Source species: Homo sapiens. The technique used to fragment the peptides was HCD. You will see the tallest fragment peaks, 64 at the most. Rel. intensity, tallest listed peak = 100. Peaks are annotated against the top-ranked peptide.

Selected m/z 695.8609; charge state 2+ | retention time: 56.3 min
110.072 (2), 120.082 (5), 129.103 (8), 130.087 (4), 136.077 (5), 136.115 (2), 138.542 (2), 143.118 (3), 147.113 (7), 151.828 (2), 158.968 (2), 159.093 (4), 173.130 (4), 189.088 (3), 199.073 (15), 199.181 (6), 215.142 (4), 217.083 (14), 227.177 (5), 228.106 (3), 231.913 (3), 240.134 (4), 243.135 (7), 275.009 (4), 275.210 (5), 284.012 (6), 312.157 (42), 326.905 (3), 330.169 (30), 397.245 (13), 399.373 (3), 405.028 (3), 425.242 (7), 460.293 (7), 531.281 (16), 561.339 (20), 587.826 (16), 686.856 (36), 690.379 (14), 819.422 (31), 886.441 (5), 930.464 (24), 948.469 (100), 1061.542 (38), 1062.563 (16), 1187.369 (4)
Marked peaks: y1-H2O+ 129.103 | y1-NH3+ 130.087 | y1+ 147.113 | a2+ 189.088 | b2-H2O+ 199.073 | internal LI-CO 199.181 | internal IE-CO 215.142 | b2+ 217.083 | internal LI 227.177 | internal IE 243.135 | y2+ 275.210 | b3-H2O+ 312.157 | b3+ 330.169 | b4-H2O+ 425.242 | y4+ 460.293 | y9++ 531.281 | y5+ 561.339 | y10++ 587.826 | precursor-H2O++ 686.856 | y6+ 690.379 | y7+ 819.422 | y8-H2O+ 930.464 | y8+ 948.469 | y9+ 1061.542
Possible sequences:
  ESLIEEETGQKK, probability 99%
Modifications: none | Theoretical neutral mass: 1389.6987 Da | Precursor error: +6.1 ppm | Share of listed intensity explained: 82% | Backbone bonds with an ion: 9 of 11 | Species: Homo sapiens | Observed mass: 1389.707 Da